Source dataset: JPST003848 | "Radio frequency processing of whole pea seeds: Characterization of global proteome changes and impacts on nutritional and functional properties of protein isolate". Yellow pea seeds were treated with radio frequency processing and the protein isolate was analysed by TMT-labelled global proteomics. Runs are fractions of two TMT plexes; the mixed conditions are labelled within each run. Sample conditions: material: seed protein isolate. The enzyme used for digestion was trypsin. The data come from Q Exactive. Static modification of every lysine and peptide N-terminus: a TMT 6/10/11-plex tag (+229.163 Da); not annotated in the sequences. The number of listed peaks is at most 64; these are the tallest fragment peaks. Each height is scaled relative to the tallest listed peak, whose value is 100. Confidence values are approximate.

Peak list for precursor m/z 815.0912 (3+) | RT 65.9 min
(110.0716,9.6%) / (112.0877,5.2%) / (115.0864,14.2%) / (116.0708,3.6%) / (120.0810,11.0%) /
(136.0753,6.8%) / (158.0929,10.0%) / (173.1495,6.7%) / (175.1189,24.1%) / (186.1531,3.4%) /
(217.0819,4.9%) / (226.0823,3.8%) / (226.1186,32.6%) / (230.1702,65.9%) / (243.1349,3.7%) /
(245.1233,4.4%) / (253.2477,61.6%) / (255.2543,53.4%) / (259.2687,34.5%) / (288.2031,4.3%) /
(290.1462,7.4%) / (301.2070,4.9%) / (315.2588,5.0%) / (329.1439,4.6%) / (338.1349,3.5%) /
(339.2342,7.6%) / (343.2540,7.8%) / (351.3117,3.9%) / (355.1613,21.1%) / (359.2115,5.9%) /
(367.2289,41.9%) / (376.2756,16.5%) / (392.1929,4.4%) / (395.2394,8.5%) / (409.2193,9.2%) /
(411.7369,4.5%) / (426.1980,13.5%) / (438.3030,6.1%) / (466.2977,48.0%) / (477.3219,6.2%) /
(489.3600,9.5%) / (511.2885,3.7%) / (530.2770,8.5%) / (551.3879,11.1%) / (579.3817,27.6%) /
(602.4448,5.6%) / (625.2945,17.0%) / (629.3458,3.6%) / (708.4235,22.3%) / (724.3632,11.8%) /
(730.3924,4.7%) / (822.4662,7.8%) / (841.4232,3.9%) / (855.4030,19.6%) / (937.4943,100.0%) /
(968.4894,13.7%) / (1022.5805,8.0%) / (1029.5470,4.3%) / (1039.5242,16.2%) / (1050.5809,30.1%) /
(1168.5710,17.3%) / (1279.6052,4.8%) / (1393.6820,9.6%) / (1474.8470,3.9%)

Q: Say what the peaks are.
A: [(937.49, "b6"), (230.17, "whole tag"), (466.30, "b2"), (367.23, "b1"), (226.12, "int(PQ)"), (1050.58, "b7"), (579.38, "b3"), (175.12, "y1"), (708.42, "b4"), (355.16, "int(PQE)"), (855.40, "y7"), (1168.57, "y10"), (625.29, "y5"), (1039.52, "y9"), (968.49, "y8"), (426.20, "int(PQEA)"), (724.36, "y6"), (551.39, "a3"), (120.08, "imm. F"), (158.09, "y1-17"), (1393.68, "y12"), (110.07, "imm. H"), (409.22, "y3"), (1022.58, "a7"), (822.47, "b5"), (339.23, "a1"), (438.30, "a2"), (112.09, "imm. R-17"), (217.08, "int(SE)"), (1279.61, "y11-17"), (329.14, "int(QEA)"), (411.74, "b5^2"), (392.19, "y3-17"), (245.12, "y2-17"), (243.13, "int(IE)"), (629.35, "b9-18^2")]

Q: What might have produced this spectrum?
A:
1. HVIENDLPQEALMVSEFSR 0.99

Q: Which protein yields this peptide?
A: Gfo/Idh/MocA-like oxidoreductase N-terminal domain-containing protein (KIW84_012615, A0A9D5GWY1, Pisum sativum), residues 298 to 316.

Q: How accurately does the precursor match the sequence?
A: That is an error of +4.2 ppm, since the calculated m/z is 815.0878.

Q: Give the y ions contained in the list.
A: y1, y3, y5, y6, y7, y8, y9, y10 and y12.

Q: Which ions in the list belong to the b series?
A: b1, b2, b3, b4, b5, b6 and b7.